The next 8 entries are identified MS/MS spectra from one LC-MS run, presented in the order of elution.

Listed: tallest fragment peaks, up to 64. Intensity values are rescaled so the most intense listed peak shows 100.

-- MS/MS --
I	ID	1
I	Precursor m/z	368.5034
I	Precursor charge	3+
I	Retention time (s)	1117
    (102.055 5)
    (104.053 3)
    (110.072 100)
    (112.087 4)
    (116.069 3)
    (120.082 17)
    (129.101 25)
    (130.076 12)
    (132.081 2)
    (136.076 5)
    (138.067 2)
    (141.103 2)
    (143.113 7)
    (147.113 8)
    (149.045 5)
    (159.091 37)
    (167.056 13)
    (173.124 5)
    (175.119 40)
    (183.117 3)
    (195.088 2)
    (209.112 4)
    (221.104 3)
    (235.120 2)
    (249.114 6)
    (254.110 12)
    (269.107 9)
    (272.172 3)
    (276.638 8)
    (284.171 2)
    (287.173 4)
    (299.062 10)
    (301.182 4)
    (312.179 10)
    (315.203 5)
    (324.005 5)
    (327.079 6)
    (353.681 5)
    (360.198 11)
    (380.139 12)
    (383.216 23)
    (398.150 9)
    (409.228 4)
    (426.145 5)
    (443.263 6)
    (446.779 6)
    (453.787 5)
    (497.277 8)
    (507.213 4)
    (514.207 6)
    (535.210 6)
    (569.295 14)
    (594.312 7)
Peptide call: HMEHWAHR (prob. 99%)
Formula: C48H66N18O11S; Calculated monoisotopic mass: 1102.4879 Da; Precursor mass error: +0.4 ppm; Cleavages seen: 6 of 7; Taxon: Gallus gallus; Order not fixed by the main ion series: H1-M2
Peaks accounted for: 102.055 imm(E); 104.053 imm(M); 110.072 imm(H); 112.087 imm(R-NH3); 159.091 imm(W); 175.119 y1; 269.107 b2; 276.638 y4-NH3++; 312.179 y2; 353.681 y5++; 380.139 b3-H2O; 383.216 y3; 398.150 b3; 507.213 a4; 535.210 b4; 569.295 y4

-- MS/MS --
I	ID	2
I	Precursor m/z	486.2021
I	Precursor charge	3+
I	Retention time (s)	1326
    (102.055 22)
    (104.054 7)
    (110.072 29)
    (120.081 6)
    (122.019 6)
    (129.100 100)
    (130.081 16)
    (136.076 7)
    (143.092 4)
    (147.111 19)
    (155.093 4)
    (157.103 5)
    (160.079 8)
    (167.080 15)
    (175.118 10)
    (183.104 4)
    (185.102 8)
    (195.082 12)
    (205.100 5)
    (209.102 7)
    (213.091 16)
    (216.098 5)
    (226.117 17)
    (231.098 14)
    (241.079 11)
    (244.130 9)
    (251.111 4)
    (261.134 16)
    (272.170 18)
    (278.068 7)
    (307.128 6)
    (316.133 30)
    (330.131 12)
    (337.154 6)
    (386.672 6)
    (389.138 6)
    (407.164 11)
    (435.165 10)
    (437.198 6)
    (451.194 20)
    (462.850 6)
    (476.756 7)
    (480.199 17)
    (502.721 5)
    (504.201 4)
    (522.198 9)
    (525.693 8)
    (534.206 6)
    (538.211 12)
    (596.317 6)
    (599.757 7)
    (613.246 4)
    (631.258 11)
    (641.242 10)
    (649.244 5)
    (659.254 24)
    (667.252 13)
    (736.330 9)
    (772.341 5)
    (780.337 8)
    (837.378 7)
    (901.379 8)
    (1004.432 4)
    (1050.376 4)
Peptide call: EEGHSHLEC[+45.9877]QNK (prob. 99%)
Formula: C57H89N19O22S2; Calculated monoisotopic mass: 1455.5871 Da; Precursor mass error: -1.8 ppm; Cleavages seen: 6 of 11; Taxon: Gallus gallus; Order not fixed by the main ion series: G3-H4, S5-H6, C9-N11
Peaks accounted for: 102.055 a1; 110.072 imm(H); 147.111 y1; 231.098 a2; 241.079 b2-H2O; 244.130 y2-NH3; 330.131 b6-H2O++; 386.672 b7-H2O++; 435.165 b4-H2O; 451.194 b8-H2O++; 480.199 p-H2O+++; 502.721 y8++; 522.198 b5-H2O; 525.693 b9-H2O++; 538.211 y4; 599.757 y10++; 649.244 y5-H2O; 659.254 b6-H2O; 667.252 y5; 772.341 b7-H2O; 780.337 y6; 901.379 b8-H2O; 1004.432 y8; 1050.376 b9-H2O

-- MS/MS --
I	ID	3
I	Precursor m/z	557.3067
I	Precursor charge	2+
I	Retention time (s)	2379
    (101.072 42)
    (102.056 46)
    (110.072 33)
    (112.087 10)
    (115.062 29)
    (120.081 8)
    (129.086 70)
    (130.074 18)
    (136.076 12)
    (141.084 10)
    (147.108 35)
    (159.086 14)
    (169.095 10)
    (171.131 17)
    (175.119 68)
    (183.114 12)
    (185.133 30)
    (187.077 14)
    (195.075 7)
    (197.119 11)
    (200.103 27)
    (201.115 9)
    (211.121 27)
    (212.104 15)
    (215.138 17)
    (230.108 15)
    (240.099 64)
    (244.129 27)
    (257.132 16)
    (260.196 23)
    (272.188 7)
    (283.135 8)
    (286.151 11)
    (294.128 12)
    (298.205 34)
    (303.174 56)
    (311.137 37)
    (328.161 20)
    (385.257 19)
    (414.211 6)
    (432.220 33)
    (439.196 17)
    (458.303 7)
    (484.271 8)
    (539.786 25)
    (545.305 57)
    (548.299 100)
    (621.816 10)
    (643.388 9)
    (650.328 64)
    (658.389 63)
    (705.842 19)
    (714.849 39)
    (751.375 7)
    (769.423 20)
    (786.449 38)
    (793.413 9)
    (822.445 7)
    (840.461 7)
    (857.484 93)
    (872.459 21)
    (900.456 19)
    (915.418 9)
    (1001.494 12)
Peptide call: QQAQLLEQR (prob. 99%)
Formula: C46H80N16O16; Calculated monoisotopic mass: 1112.5938 Da; Precursor mass error: +4.5 ppm; Cleavages seen: 7 of 8; Order not fixed by the main ion series: none
Peaks accounted for: 101.072 a1; 102.056 imm(E); 112.087 imm(R-NH3); 175.119 y1; 200.103 int(QA); 240.099 b2-NH3; 286.151 y2-NH3; 303.174 y2; 311.137 b3-NH3; 328.161 b3; 414.211 y3-H2O; 432.220 y3; 439.196 b4-NH3; 484.271 y8-H2O++; 545.305 y4; 548.299 p-H2O++; 658.389 y5; 769.423 y6-NH3; 786.449 y6; 793.413 b7-H2O; 840.461 y7-NH3; 857.484 y7

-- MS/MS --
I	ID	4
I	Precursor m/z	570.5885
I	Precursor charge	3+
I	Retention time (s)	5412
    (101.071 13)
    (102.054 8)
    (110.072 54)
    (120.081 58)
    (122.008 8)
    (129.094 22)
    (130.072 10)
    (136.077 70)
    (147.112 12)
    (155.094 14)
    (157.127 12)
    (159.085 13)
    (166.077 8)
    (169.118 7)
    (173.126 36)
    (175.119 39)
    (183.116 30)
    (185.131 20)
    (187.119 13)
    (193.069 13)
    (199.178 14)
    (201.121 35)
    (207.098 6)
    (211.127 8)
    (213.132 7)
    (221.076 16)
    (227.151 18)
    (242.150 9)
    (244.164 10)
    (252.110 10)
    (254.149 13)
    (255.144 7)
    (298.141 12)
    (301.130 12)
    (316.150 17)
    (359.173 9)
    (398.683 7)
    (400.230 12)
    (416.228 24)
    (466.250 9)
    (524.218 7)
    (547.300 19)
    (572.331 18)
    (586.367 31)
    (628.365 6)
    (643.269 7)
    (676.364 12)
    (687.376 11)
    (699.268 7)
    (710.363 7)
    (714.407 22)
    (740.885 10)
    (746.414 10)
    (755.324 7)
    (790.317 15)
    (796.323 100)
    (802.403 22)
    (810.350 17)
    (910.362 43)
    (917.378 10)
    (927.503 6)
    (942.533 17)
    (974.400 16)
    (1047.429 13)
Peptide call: LSALDYHNPGGFNC[+45.9877]R (prob. 90%)
Formula: C73H108N22O22S2; Calculated monoisotopic mass: 1708.7450 Da; Precursor mass error: -0.8 ppm; Cleavages seen: 6 of 14; Order not fixed by the main ion series: L1-S2, A3-Y6, G10-C14
Peaks accounted for: 110.072 imm(H); 120.081 imm(F); 136.077 imm(Y); 173.126 a2; 175.119 y1; 183.116 b2-H2O; 201.121 b2; 244.164 a3; 252.110 int(HN); 254.149 b3-H2O; 301.130 int(YH); 359.173 int(PGGF); 524.218 y9++; 699.268 y6; 755.324 y13++; 790.317 y14-NH3++; 796.323 y7; 910.362 y8; 1047.429 y9

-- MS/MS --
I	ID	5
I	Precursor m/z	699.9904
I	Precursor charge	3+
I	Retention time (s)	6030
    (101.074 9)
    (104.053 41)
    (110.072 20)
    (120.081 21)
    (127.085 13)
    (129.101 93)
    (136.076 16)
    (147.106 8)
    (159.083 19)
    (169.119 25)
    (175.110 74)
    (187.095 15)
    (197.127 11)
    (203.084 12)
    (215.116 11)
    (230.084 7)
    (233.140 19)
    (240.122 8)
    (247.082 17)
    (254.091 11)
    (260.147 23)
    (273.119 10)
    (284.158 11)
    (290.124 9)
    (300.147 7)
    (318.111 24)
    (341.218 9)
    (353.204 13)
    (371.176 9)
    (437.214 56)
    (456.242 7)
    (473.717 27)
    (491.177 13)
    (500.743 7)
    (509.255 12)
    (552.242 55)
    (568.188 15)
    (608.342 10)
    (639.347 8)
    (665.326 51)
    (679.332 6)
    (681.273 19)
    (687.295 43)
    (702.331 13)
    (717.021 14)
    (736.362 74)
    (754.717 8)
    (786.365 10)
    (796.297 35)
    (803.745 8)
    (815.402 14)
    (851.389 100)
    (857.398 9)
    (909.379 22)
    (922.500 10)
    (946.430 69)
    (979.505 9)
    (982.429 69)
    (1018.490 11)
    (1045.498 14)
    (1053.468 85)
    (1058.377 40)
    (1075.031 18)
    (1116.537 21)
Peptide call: MKPVSSSNDVAMDALDFDR (prob. 99%)
Formula: C87H140N24O32S2; Calculated monoisotopic mass: 2096.9507 Da; Precursor mass error: -0.6 ppm; Cleavages seen: 8 of 18; Order not fixed by the main ion series: M1-D9, F17-R19
Peaks accounted for: 104.053 imm(M); 120.081 imm(F); 197.127 int(PV); 203.084 int(AM); 273.119 y2-NH3; 284.158 int(PVS); 318.111 int(AMD); 437.214 y3; 473.717 b9++; 552.242 y4; 665.326 y5; 736.362 y6; 851.389 y7; 946.430 b9; 982.429 y8; 1045.498 b10; 1053.468 y9; 1116.537 b11

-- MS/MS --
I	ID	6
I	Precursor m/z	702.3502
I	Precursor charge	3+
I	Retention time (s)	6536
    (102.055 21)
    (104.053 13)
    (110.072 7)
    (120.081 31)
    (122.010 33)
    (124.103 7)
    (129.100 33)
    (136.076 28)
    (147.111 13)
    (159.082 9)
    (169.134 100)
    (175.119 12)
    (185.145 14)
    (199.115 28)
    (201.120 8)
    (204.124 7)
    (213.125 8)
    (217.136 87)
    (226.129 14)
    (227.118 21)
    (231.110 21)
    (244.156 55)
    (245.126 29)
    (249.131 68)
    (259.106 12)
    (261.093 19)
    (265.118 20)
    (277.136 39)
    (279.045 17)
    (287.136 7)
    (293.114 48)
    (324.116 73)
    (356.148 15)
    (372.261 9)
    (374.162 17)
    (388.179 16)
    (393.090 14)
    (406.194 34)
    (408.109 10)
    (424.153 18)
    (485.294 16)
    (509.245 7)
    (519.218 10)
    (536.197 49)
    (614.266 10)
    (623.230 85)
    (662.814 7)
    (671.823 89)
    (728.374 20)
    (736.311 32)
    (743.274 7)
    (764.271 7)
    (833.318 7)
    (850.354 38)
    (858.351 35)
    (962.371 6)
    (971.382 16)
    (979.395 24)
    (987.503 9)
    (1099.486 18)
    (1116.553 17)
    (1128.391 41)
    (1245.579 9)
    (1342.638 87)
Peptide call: LMEYLLPEEEEEDLKPK (prob. 90%)
Formula: C94H149N19O33S; Calculated monoisotopic mass: 2104.0286 Da; Precursor mass error: +0.1 ppm; Cleavages seen: 7 of 16; Order not fixed by the main ion series: L1-L5, E10-L14, K15-P16
Peaks accounted for: 102.055 imm(E); 104.053 imm(M); 136.076 imm(Y); 147.111 y1; 217.136 a2; 227.118 b2-H2O; 356.148 int(PEE); 372.261 y3; 424.153 int(MEY); 519.218 b4-H2O; 662.814 y11-H2O++; 671.823 y11++; 728.374 y12++; 743.274 int(PEEEEE); 987.503 y8; 1116.553 y9; 1245.579 y10; 1342.638 y11

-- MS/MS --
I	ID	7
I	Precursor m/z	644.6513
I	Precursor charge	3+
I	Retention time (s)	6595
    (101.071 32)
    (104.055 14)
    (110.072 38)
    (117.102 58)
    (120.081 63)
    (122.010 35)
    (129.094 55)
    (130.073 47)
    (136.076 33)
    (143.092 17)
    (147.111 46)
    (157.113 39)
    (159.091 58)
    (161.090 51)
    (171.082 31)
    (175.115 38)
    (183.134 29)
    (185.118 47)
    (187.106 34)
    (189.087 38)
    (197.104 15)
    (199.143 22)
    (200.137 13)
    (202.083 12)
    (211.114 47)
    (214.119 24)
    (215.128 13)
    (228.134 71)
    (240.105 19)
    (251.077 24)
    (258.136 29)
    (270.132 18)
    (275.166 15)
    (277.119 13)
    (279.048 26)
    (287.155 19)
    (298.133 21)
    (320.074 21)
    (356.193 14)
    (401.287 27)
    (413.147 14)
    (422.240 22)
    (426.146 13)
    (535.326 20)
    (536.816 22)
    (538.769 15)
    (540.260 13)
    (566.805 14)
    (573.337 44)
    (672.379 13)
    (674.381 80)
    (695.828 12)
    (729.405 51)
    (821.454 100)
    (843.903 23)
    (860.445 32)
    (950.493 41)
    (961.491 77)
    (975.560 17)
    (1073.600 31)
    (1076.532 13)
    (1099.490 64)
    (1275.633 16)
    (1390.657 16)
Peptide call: VQQWDSNITMGHLFQK (prob. 99%)
Formula: C86H130N24O25S; Calculated monoisotopic mass: 1930.9360 Da; Precursor mass error: -2.0 ppm; Cleavages seen: 12 of 15; Taxon: Gallus gallus; Order not fixed by the main ion series: V1-Q2, S6-I8
Peaks accounted for: 101.071 imm(Q); 104.055 imm(M); 110.072 imm(H); 120.081 imm(F); 147.111 y1; 159.091 imm(W); 200.137 a2; 228.134 b2; 275.166 y2; 356.193 b3; 422.240 y3; 535.326 y4; 672.379 y5; 729.405 y6; 843.903 y14-H2O++; 860.445 y7; 961.491 y8; 1275.633 y11; 1390.657 y12

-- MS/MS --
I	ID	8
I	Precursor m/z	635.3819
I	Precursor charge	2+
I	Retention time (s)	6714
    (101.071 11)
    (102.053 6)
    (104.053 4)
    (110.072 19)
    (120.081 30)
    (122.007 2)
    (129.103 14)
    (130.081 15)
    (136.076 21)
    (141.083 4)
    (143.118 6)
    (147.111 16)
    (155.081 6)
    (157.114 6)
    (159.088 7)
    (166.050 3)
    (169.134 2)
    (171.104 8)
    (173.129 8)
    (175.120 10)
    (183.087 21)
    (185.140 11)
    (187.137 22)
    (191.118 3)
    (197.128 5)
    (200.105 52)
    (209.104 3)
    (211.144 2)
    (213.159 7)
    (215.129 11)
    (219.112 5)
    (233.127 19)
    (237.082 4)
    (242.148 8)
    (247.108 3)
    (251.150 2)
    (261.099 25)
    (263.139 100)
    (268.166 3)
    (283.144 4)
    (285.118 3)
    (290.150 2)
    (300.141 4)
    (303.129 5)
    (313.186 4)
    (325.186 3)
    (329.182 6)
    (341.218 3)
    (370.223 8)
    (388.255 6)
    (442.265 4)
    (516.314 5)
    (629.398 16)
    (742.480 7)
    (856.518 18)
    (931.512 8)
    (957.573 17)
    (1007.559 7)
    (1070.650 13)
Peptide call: AQLTNILQQIK (prob. 99%)
Formula: C56H100N16O17; Calculated monoisotopic mass: 1268.7452 Da; Precursor mass error: +3.2 ppm; Cleavages seen: 8 of 10; Taxon: Gallus gallus; Order not fixed by the main ion series: A1-Q2, Q9-I10
Peaks accounted for: 101.071 imm(Q); 129.103 y1-H2O; 147.111 y1; 200.105 b2; 313.186 b3; 329.182 int(LTN); 341.218 int(NIL); 388.255 y3; 442.265 int(LTNI); 516.314 y4; 629.398 y5; 742.480 y6; 856.518 y7; 957.573 y8; 1070.650 y9

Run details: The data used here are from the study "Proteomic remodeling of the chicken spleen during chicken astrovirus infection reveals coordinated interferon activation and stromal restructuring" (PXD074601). This one is from Gallus gallus. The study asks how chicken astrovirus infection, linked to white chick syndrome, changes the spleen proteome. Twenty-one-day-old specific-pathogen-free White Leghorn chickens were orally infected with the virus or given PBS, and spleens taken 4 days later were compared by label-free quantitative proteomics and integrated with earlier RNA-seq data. Recorded for this sample: strain: specific-pathogen-free White Leghorn; material: spleen; time: 4 days post-infection. Proteolytic enzyme: trypsin. Mass spectrometer: Q Exactive.